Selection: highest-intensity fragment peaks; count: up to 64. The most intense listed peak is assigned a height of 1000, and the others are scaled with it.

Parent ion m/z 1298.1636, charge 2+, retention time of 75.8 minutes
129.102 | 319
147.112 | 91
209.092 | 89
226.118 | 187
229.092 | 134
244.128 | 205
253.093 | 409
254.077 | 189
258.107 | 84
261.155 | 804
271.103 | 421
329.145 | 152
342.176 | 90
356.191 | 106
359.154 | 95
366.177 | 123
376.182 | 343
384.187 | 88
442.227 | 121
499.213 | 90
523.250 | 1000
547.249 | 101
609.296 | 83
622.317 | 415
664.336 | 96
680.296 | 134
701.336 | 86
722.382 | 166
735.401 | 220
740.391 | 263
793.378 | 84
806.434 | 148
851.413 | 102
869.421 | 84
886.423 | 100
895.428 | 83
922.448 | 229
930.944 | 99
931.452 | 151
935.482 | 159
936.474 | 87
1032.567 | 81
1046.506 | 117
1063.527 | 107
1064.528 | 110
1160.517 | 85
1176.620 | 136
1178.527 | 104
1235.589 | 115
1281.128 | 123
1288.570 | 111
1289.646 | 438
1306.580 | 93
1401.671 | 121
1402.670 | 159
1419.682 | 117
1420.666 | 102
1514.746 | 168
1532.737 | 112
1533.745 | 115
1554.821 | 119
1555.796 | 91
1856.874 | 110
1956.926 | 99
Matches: {"(ac)-NNIDKLEGDHQLIQEALVFDNK": "confident, 99%"}
Error: +5.8 ppm | Intensity explained: 72% | Protein: Alpha-actinin-2 (ACTN2, P35609) | Species: Homo sapiens | Observed mass: 2594.313 Da | Order not fixed by the main ion series: N1-N2, K5-L6, E7-D9, H10-L12, I13-Q14
Labelled peaks: 523.250 -> y4 | 261.155 -> y2 | 1289.646 -> parent-NH3 2+ | 271.103 -> b2 | 622.317 -> y5 | 253.093 -> b2-H2O | 376.182 -> y3 | 129.102 -> y1-H2O | 740.391 -> b6 | 922.448 -> b16-NH3 2+ | 735.401 -> y6 | 244.128 -> y2-NH3 | 254.077 -> b2-NH3 | 1514.746 -> b13-H2O | 722.382 -> b6-H2O | 935.482 -> y8 | 1402.670 -> b12-H2O isotope | 329.145 -> QEA internal | 806.434 -> y7 | 1176.620 -> y10 | 366.177 -> b3-H2O | 1401.671 -> b12-H2O | 442.227 -> IQEA internal | 1554.821 -> y13 | 1419.682 -> b12 | 1046.506 -> y9-NH3 | 356.191 -> a3 | 886.423 -> b15-H2O 2+ | 359.154 -> y3-NH3 | 147.112 -> y1 | 499.213 -> b4 | 384.187 -> b3 | 701.336 -> b12-H2O 2+ | 258.107 -> QE internal | 609.296 -> b5-H2O

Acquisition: Taxonomy: Homo sapiens. Conditions of this sample: clinical group: histologically normal; time: adult; material: heart; extract: SDS-PAGE gel protein fractionation; method: gel fractionation, LTQ Orbitrap Elite; fraction: 08. Protease: trypsin. Frag. method: HCD.